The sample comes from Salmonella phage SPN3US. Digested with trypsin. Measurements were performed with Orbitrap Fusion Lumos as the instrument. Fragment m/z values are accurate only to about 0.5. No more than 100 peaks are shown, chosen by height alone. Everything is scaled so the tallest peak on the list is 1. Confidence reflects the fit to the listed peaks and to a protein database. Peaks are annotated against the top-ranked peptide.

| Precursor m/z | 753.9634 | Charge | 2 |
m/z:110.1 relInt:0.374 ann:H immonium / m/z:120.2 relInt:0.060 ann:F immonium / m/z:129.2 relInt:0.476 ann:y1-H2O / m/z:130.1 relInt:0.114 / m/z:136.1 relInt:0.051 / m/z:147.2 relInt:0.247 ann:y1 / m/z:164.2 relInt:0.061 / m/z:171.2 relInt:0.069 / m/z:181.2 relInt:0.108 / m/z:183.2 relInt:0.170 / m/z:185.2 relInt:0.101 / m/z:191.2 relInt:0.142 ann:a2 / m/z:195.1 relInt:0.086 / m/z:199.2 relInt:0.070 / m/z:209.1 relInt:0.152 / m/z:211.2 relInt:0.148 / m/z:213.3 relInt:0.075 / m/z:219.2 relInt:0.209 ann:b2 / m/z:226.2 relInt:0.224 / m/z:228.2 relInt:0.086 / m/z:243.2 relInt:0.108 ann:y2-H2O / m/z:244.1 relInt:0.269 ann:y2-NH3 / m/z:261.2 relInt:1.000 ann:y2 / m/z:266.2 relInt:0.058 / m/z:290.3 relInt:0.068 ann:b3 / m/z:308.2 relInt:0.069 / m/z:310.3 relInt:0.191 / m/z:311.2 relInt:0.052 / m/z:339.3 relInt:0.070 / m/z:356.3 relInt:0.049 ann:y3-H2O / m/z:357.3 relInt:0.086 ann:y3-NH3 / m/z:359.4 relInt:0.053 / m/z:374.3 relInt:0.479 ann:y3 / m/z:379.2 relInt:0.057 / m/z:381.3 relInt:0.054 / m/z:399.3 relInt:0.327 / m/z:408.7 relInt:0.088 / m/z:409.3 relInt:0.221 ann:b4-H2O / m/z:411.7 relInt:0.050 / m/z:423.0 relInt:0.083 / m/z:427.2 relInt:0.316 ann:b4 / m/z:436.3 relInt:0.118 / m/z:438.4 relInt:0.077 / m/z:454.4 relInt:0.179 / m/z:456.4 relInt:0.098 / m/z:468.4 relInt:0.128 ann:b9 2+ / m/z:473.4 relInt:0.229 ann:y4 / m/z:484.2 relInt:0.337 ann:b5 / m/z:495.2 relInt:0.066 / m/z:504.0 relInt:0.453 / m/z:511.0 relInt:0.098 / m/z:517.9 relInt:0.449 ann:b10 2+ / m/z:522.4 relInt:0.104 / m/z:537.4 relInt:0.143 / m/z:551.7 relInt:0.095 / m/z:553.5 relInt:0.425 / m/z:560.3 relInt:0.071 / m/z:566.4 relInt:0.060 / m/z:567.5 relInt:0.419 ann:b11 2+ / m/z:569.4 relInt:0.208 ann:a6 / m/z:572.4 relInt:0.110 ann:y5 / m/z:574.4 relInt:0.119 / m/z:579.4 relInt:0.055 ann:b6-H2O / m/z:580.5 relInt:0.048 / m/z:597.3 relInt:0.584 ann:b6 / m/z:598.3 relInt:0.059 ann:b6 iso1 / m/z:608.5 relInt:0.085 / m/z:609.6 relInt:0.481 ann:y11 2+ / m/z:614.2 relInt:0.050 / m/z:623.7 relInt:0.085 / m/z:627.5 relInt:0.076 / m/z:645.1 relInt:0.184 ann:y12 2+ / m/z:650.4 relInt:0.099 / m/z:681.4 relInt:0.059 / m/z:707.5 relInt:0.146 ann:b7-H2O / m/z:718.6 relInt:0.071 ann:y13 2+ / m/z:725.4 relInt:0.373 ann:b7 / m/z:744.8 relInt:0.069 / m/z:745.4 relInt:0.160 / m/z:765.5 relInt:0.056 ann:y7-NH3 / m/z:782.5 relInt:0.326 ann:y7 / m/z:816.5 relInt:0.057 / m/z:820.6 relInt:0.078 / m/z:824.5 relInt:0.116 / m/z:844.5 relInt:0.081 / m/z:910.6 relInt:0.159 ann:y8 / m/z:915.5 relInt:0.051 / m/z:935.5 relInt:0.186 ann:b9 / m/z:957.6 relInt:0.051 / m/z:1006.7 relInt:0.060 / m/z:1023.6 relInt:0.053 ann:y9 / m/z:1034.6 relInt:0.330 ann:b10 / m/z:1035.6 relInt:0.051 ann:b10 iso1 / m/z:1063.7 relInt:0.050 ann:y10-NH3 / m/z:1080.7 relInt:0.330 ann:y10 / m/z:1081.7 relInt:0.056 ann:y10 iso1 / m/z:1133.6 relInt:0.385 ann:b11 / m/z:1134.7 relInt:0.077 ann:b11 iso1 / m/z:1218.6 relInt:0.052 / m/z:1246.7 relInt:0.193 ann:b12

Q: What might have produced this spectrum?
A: AFAHGLKPIVVINK - 99%

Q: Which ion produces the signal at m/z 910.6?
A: Assignment for m/z 910.6: y8, i.e. the last 8 residues (KPIVVINK), charge 1+.

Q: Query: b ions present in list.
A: b2, b3, b4, b5, b6, b7, b9, b10, b11 and b12.